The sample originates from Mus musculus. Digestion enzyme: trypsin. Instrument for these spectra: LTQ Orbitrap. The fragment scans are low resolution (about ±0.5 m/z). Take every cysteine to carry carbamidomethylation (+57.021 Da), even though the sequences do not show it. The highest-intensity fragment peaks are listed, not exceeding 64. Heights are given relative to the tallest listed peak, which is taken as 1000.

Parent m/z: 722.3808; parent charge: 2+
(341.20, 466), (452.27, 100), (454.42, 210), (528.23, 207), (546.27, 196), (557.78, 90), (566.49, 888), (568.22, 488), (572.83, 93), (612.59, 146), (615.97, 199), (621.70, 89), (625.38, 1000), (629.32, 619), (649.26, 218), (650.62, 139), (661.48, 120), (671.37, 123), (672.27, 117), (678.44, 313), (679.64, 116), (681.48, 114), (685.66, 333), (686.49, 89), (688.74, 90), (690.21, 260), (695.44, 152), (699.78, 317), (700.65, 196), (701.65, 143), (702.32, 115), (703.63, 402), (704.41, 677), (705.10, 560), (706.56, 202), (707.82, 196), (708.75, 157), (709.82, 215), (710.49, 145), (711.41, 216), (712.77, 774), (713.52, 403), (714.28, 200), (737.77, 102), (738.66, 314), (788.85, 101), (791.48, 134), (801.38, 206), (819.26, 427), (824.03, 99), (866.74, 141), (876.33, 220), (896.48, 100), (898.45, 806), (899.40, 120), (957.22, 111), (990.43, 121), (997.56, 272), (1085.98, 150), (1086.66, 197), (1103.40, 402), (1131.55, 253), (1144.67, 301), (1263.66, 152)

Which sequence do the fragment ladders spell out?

Given a precursor m/z of 722.3808 and a charge of 2+, the neutral mass equals 1442.747 Da.

Stepping through the y ions from the C-terminus, beginning from water plus a proton (19.018):
y? 341.20: +322.18 = residues left unassigned
y? 454.42: +113.22 = L/I
y? 568.22: +113.80 = N
y? 625.38: +57.16 = G
y? 738.66: +113.28 = L/I
y? 898.45: +159.79 = C(+57.02)
y? 997.56: +99.11 = V
y? 1144.67: +147.11 = F
The whole peptide (MH+) lies 299.08 above the last y ion, matching possibly L/I + W

b series, read from the N-terminus, starting from a proton (1.007):
b? 546.27: +545.26 = residues left unassigned
b? 706.56: +160.29 = C(+57.02)
b? 819.26: +112.70 = L/I
b? 876.33: +57.07 = G
b? 990.43: +114.10 = N
b? 1103.40: +112.97 = L/I
b? 1263.66: +160.26 = C(+57.02)
Delta (MH+ - H2O - last b): 162.08 = residues left unassigned

These singly charged ions give only part of the sequence: [299.08 Da]FVCLGNLC[162.08 Da]. Any L could be I.

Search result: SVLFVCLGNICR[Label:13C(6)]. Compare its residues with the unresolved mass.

- SVL: calculated 299.185, observed 299.08
- R[Label:13C(6)]: calculated 162.121, observed 162.08
Calculated mass 1442.747 Da; observed 1442.747 Da.

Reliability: almost certain, 99%
Peak identities: 341.20 y(2)+, 454.42 y(3)+, 528.23 b(5)-H2O+, 546.27 b(5)+, 568.22 y(4)+, 572.83 y(9)++, 625.38 y(5)+, 629.32 y(10)++, 706.56 b(6)+, 713.52 prec-H2O++, 738.66 y(6)+, 801.38 b(7)-H2O+, 819.26 b(7)+, 876.33 b(8)+, 898.45 y(7)+, 899.40 y(7)+ M+1, 990.43 b(9)+, 997.56 y(8)+, 1086.66 b(10)-NH3+, 1103.40 b(10)+, 1144.67 y(9)+, 1263.66 b(11)+